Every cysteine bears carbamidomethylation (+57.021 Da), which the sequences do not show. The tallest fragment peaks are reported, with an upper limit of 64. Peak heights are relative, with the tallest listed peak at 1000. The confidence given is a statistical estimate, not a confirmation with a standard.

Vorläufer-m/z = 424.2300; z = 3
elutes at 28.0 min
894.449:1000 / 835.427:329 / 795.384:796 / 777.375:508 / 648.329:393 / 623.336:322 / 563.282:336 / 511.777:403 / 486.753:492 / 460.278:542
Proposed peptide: TFKVGDYVDVK (prob. 0.99)
Modifications: none; Elemental formula: C59H91N13O18; Bonds covered: 5 of 10; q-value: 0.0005; Order not shown by the fragments: T1-F2, G5-D6, V8-K11
Explained peaks: y4 (460.278), y9^2 (511.777), y5 (623.336), b6 (648.329), y7-H2O (777.375), y7 (795.384), y8 (894.449)

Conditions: In terms of species, the sample is from Arabidopsis thaliana. Strep-Tactin XT affinity purification, SDS-PAGE, 6 gel slices per lane, in-gel trypsin digestion, nanoLC C18 100 min gradient, Q Exactive data-dependent MS/MS. Sample details: material: rosette leaf, StrepTactin affinity eluate. Protein cleavage by trypsin. MS instrument: Q Exactive.